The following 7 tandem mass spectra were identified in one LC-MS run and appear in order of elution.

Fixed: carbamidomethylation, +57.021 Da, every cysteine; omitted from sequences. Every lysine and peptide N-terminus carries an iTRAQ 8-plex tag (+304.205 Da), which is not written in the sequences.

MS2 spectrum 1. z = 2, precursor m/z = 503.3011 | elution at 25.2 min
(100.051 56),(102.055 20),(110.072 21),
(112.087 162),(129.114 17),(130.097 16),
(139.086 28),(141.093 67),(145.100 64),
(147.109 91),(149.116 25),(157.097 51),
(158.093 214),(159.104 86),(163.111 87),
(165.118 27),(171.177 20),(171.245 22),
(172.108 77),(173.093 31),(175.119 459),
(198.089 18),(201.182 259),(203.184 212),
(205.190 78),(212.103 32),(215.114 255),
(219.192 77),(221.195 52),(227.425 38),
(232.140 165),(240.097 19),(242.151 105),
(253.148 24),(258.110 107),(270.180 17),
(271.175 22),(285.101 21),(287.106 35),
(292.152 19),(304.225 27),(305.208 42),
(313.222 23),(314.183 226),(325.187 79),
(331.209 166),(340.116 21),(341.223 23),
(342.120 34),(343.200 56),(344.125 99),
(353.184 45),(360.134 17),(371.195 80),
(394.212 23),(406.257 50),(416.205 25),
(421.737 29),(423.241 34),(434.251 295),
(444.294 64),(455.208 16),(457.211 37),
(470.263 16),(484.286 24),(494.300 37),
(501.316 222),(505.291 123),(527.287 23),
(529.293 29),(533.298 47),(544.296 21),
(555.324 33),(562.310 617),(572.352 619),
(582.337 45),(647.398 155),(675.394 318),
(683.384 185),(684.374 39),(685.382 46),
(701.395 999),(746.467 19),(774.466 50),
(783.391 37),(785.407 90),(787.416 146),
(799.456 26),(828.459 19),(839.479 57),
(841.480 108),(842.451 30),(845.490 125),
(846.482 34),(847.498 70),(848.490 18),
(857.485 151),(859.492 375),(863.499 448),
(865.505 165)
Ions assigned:
- y1, 175.119
- y2, 232.140
- y3, 331.209
- y4, 444.294
- y5, 501.316
- y6, 572.352
- b1, 434.251
- b2, 505.291
- b3, 562.310
- b4, 675.394
- b5, 774.466
- y1-NH3, 158.093
- y2-NH3, 215.114
- y3-NH3, 314.183
- y5-NH3, 484.286
- y6-NH3, 555.324
- a1, 406.257
- a4, 647.398
- a5, 746.467
- p-H2O^2, 494.300
- int. AGI, 242.151
- int. GIV, 270.180
- Imm-E, 102.055
- Imm-R-NH3, 112.087
- Imm-R, 129.114
Plausible peptides:
- EAGIVGR [confident, 99%]

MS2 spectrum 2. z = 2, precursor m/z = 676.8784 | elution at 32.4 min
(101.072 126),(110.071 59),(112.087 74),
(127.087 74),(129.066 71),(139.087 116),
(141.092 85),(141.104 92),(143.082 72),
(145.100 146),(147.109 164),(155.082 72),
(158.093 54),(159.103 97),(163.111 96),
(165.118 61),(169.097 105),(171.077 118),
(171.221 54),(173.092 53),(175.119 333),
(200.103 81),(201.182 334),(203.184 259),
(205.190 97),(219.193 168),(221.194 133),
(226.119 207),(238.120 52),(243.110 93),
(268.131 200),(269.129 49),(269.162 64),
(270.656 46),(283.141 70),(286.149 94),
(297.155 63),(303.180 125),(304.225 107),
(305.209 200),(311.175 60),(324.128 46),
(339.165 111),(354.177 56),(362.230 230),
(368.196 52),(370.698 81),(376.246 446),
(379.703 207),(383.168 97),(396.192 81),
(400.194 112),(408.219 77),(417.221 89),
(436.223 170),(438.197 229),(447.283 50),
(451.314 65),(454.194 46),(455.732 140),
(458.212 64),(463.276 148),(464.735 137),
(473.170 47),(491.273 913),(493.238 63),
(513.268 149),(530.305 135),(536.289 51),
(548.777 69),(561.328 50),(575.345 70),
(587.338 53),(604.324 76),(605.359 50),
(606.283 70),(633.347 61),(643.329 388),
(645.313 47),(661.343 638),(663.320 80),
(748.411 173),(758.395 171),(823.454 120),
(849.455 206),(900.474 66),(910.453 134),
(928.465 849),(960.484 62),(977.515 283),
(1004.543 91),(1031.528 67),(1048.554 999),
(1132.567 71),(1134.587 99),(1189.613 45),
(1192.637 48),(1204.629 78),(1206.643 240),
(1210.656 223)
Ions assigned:
- y1, 175.119
- y2, 303.180
- y3, 417.221
- y4, 530.305
- y6, 748.411
- y7, 849.455
- y8, 977.515
- b1, 376.246
- b3, 605.359
- b5, 823.454
- y1-NH3, 158.093
- y2-NH3, 286.149
- y3-NH3, 400.194
- y8-NH3, 960.484
- b3-H2O, 587.338
- Imm-Q, 101.072
- Imm-R-NH3, 112.087
Plausible peptides:
- AQTAFLNQR [confident, 99%]

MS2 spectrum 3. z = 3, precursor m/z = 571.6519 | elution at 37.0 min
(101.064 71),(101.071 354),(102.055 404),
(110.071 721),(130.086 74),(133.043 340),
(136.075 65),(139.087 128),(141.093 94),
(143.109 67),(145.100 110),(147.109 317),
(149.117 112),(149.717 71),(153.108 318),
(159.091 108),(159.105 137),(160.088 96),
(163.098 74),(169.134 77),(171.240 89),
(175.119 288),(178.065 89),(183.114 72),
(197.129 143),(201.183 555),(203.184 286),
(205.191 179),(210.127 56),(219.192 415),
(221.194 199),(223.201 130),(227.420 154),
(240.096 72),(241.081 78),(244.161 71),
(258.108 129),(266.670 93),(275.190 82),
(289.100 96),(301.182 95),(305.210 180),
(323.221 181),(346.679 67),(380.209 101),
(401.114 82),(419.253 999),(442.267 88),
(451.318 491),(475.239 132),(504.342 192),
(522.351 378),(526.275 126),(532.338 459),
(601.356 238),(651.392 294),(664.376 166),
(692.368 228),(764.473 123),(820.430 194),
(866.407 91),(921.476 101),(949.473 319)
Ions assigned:
- y1, 451.318
- y2, 522.351
- y3, 651.392
- y4, 764.473
- b1, 419.253
- b2, 532.338
- b3, 692.368
- b4, 820.430
- b5, 949.473
- a2, 504.342
- a3, 664.376
- a5, 921.476
- Imm-Q, 101.071
- Imm-E, 102.055
- Imm-C(cam), 133.043
- whole tag, 305.210
Plausible peptides:
- NLCQELEAK [confident, 99%]

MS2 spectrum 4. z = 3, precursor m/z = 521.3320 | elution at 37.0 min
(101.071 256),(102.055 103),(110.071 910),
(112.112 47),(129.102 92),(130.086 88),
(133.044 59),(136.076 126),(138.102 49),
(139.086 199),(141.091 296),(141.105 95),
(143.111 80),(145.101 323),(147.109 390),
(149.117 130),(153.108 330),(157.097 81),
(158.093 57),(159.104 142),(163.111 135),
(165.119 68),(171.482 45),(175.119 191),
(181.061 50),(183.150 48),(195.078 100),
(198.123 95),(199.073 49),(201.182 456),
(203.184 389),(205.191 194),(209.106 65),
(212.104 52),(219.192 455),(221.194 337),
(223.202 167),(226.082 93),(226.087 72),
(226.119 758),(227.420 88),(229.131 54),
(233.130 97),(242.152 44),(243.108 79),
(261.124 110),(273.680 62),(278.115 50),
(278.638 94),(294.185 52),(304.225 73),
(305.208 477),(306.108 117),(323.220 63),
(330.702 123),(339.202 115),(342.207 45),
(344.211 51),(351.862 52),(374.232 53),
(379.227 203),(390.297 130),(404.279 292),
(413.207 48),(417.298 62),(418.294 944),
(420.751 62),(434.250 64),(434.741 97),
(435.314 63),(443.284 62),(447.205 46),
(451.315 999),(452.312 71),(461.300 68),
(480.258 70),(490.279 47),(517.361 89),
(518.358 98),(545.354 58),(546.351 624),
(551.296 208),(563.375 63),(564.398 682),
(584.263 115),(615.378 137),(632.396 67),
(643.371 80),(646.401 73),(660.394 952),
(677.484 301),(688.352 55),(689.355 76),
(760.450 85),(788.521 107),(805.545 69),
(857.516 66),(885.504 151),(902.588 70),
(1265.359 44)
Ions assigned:
- y1, 451.315
- y2, 564.398
- y3, 677.484
- y4, 805.545
- y5, 902.588
- b1, 418.294
- b2, 546.351
- b3, 660.394
- b5, 885.504
- y5-NH3^2, 443.284
- b3-NH3, 643.371
- a1, 390.297
- a2, 518.358
- a3, 632.396
- int. PQI, 339.202
- Imm-Q, 101.071
- whole tag, 305.208
Plausible peptides:
- IQNPQILK [confident, 99%]

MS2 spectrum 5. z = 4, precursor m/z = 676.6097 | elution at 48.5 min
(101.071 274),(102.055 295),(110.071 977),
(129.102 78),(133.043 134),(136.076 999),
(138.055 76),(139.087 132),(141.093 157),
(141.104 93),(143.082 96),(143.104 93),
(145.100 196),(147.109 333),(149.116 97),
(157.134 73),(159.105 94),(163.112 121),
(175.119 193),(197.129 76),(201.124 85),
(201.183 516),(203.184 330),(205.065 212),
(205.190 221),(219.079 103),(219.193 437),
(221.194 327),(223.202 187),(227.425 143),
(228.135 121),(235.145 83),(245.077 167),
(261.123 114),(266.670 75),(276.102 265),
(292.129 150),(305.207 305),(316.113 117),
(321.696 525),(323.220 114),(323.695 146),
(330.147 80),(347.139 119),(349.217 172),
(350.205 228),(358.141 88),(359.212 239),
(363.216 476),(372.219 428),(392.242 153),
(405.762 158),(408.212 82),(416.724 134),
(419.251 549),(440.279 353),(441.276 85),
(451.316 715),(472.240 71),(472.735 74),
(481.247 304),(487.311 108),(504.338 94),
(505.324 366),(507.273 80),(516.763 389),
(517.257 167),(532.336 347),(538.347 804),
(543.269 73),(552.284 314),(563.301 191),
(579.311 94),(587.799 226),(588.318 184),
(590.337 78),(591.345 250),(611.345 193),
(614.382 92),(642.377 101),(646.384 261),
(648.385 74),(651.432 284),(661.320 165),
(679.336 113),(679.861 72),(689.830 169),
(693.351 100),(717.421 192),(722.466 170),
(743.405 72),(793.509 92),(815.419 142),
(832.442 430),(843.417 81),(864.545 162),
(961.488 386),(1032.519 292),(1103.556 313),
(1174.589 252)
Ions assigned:
- y1, 451.316
- y2, 538.347
- y3, 651.432
- y4, 722.466
- y5, 793.509
- y6, 864.545
- b1, 419.251
- b2, 532.336
- b3, 646.384
- b4, 717.421
- b5, 832.442
- b6, 961.488
- b7, 1032.519
- b8, 1103.556
- b9, 1174.589
- b5-NH3, 815.419
- a2, 504.338
- int. GAV, 228.135
- int. AM(ox)G, 276.102
- int. ADE, 316.113
- int. AAM(ox)G, 347.139
- Imm-Q, 101.071
- Imm-E, 102.055
- Imm-Y, 136.076
Plausible peptides:
- NINADEAAAM(ox)GAVYQAAALSK [confident, 99%]

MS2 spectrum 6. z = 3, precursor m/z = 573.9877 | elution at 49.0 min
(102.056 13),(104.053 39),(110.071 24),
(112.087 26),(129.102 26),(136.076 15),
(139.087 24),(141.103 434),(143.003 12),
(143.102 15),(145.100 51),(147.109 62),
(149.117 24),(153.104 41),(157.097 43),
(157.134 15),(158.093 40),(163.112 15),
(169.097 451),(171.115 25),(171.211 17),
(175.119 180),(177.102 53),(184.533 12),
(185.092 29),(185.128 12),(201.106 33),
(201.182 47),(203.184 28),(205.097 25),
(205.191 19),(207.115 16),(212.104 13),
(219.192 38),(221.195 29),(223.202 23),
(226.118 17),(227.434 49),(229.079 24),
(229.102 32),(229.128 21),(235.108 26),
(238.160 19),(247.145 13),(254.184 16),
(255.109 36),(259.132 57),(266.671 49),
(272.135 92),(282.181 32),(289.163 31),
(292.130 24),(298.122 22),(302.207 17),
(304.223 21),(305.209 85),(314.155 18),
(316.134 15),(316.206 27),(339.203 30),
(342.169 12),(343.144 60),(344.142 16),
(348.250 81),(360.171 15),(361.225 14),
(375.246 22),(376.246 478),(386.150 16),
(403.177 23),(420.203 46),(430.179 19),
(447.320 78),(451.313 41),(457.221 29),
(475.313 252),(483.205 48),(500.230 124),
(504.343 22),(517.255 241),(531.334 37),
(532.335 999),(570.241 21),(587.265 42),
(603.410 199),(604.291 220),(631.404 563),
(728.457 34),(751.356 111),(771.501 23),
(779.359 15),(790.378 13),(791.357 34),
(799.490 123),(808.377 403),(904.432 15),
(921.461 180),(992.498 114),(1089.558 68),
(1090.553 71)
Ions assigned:
- y1, 175.119
- y2, 289.163
- y3, 420.203
- y4, 517.255
- y4^2, 259.132
- y5, 604.291
- y6, 751.356
- y7, 808.377
- y8, 921.461
- y9, 992.498
- y10, 1089.558
- b1, 376.246
- b2, 475.313
- b3, 532.335
- b4, 631.404
- b5, 728.457
- b6, 799.490
- y1-NH3, 158.093
- y2-NH3, 272.135
- y3-NH3, 403.177
- y4-NH3, 500.230
- y5-NH3, 587.265
- y7-H2O, 790.378
- y7-NH3, 791.357
- y8-NH3, 904.432
- a1, 348.250
- a2, 447.320
- a3, 504.343
- a4, 603.410
- a6, 771.501
- int. VG-CO, 129.102
- int. PA-CO, 141.103
- int. VG, 157.097
- int. AL-CO, 157.134
- int. PA, 169.097
- int. GF-CO, 177.102
- int. SP, 185.092
- int. AL, 185.128
- int. PM-CO, 201.106
- int. GF, 205.097
- int. FS-CO, 207.115
- int. PM, 229.102
- int. FS, 235.108
- int. PAL, 282.181
- int. GFS, 292.130
- int. SPM-H2O, 298.122
- int. SPM, 316.134
- int. PALG, 339.203
- int. PMN, 343.144
- int. SPMN, 430.179
- Imm-M, 104.053
- Imm-R-NH3, 112.087
- y10 isotope, 1090.553
Plausible peptides:
- AVGVPALGFSPMNR [confident, 99%]

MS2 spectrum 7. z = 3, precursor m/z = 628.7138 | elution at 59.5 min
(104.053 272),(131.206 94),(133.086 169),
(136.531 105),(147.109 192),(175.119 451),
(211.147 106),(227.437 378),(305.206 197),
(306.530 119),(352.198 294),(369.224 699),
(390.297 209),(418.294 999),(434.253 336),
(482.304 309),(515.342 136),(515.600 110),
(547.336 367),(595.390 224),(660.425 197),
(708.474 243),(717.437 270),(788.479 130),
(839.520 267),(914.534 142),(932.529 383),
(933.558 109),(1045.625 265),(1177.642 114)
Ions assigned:
- y1, 175.119
- y3, 369.224
- y4, 482.304
- y5, 595.390
- y6, 708.474
- y7, 839.520
- b1, 434.253
- b2, 547.336
- b3, 660.425
- b4, 717.437
- b5, 788.479
- b7, 932.529
- b8, 1045.625
- y3-NH3, 352.198
- b7-H2O, 914.534
- Imm-M, 104.053
Plausible peptides:
- ELLGASGLMLLLPPR [confident, 99%]

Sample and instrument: Origin (species): Capra hircus. Recorded for this sample: strain: Anhui white goat; material: ovary; itraq mix: prepubertal and pubertal ovaries. Proteins were proteolysed with trypsin. Note that the instrument was Q Exactive HF.